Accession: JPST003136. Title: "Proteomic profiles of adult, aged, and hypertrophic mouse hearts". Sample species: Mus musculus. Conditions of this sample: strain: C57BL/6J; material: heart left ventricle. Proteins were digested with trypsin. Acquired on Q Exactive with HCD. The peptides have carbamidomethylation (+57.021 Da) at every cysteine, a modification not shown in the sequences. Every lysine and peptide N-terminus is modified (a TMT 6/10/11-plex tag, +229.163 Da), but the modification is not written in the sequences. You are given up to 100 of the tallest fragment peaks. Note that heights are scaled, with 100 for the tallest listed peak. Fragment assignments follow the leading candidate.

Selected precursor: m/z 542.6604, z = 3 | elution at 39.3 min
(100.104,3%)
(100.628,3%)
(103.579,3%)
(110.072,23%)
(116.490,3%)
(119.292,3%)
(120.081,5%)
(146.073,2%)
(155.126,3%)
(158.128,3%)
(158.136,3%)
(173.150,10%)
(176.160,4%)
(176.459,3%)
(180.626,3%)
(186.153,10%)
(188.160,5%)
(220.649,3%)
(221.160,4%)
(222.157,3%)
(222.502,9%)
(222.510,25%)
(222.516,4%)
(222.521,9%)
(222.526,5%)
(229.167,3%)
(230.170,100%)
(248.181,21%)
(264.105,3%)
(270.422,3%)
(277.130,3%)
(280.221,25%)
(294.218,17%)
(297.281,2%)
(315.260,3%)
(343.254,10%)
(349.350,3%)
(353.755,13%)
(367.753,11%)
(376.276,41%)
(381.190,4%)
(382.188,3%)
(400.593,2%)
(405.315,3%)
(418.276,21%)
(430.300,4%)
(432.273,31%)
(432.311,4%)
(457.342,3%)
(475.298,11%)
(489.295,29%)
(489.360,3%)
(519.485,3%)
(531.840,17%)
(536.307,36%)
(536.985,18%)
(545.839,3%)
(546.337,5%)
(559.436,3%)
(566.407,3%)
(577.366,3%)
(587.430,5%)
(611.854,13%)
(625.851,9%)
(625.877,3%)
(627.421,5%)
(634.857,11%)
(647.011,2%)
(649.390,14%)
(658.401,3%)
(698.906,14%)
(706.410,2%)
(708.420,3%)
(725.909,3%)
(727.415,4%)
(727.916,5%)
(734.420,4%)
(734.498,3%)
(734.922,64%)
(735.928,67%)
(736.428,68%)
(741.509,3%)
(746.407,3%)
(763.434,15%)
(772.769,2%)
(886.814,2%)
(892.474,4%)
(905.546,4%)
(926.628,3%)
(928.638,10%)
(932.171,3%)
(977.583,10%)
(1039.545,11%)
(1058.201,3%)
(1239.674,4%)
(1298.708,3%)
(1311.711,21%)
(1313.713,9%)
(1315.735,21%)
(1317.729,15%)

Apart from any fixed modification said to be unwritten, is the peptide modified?
Modifications to report: none.

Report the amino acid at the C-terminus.
Residue: lysine (K).

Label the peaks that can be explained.
376.276  y1 +K
536.307  y2 +C
649.390  y3 +L
763.434  y4 +N
892.474  y5 +E
1039.545  y6 +F
587.430  b1 +K
294.218  b1++
734.498  b2 +F
367.753  b2++
432.273  b3++ +E
977.583  b4 +N
489.295  b4++
545.839  b5++ +L
625.851  b6++ +C
746.407  y4-NH3
559.436  a1
536.985  parent-NH3+++
120.081  immonium F
230.170  intact tag

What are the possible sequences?
KFENLCK
Match confidence: high

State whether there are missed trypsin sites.
1, after K1.

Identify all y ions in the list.
y1, y2, y3, y4, y5 and y6.

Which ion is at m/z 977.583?
mz=977.583; ion=b4; description=the first 4 residues (KFEN), charge 1+

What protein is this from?
Heat shock protein HSP 90-alpha (Hsp90aa1, P07901), residues 568 to 574; number of other genes with the same peptide: 1.